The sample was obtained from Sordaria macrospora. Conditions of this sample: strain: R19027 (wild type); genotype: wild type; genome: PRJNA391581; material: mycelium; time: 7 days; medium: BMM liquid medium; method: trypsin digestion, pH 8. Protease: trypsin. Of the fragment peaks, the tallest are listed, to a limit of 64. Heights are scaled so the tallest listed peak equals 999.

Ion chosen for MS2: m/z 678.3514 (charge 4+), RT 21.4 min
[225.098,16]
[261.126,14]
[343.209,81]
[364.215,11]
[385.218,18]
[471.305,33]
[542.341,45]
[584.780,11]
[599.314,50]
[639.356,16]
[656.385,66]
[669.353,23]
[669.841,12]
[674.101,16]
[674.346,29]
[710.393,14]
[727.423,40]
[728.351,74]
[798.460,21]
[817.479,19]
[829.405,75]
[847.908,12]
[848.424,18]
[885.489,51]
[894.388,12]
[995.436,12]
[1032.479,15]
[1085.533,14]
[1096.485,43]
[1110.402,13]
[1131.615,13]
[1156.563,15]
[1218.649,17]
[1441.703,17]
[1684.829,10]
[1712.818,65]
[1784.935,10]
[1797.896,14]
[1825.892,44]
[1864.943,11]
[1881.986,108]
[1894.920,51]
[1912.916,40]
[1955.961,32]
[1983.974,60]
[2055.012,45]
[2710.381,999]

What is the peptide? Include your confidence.
RIDVDETPSSGRQPSSLSAANAKPAR
ID confidence: firm, 99%

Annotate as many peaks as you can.
2710.381 is prec, 1881.986 is y(19), 343.209 is y(3), 829.405 is b(7), 728.351 is b(6), 656.385 is y(6), 1712.818 is b(16), 1983.974 is b(19), 885.489 is y(9), 1894.920 is b(18)-H2O, 599.314 is b(5), 2055.012 is b(20), 542.341 is y(5), 1825.892 is b(17), 727.423 is y(7), 471.305 is y(4), 798.460 is y(8), 385.218 is b(3), 1441.703 is b(13), 674.101 is prec-NH3⁴⁺, 639.356 is y(6)-NH3, 710.393 is y(7)-NH3, 847.908 is b(16)-H2O²⁺, 364.215 is y(7)²⁺, 1684.829 is a(16), 1784.935 is y(18)

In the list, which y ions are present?
y3, y4, y5, y6, y7, y8, y9, y18 and y19.

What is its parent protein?
DUF171-domain-containing protein (SMACR_01287, A0A8S8ZYW2), residues 134 to 159.

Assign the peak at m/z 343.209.
m/z 343.209 represents y(3), namely the last 3 residues (PAR), charge 1+.